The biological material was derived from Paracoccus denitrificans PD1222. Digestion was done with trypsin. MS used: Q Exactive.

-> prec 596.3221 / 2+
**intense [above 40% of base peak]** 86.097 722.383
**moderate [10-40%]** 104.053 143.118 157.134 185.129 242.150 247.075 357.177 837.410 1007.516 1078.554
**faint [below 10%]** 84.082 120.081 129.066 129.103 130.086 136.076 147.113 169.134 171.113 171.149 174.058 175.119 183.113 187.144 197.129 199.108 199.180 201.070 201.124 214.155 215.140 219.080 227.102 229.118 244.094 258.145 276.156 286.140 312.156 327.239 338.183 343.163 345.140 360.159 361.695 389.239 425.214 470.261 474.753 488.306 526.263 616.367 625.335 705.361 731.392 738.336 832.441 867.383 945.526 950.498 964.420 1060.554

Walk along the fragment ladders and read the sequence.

A neutral mass of 1190.630 Da follows from the precursor at m/z 596.3221 with charge 2+.

y series, read from the C-terminus, beginning at water plus a proton (19.018):
y1 175.119: +156.101 = R
y2 338.183: +163.064 = Y
y3 425.214: +87.031 = S
y4 526.263: +101.049 = T
y5 625.335: +99.072 = V
y6 722.383: +97.048 = P
y7 837.410: +115.027 = D
y8 950.498: +113.088 = L/I
y9 1007.516: +57.018 = G
y10 1078.554: +71.038 = A
From the final y ion to the full peptide (MH+): 113.08 = L/I

Reading from the N-terminal end, the b series starts at a proton (1.007):
b2 185.129: +184.122 = possibly A + L/I (order not shown)
b3 242.150: +57.021 = G
b5 470.261: +228.111 = possibly D + L/I, or E + V, or M + P (order not shown)

IAGLDPVTSYR is the matched peptide, and its calculated mass is 1190.630 Da. The steps do not tell L from I, so the letters chosen there are not shown by the ladders.

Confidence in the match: 99%
Marked peaks:
Imm-L/I	86.097
y6	722.383
b3	242.150
a2	157.134
b2	185.129
y9	1007.516
y7	837.410
y10	1078.554
AGLD internal	357.177
GL-CO internal	143.118
y6^2+	361.695
GL internal	171.113
y4	526.263
GLD internal	286.140
y1	175.119
LD internal	229.118
PV internal	197.129
VT internal	201.124
y5	625.335
PV-CO internal	169.134
y8	950.498
b5	470.261
y3	425.214
Imm-Y	136.076
DPV internal	312.156
a3	214.155
AG internal	129.066
y6-NH3	705.361
y2	338.183
VT-H2O internal	183.113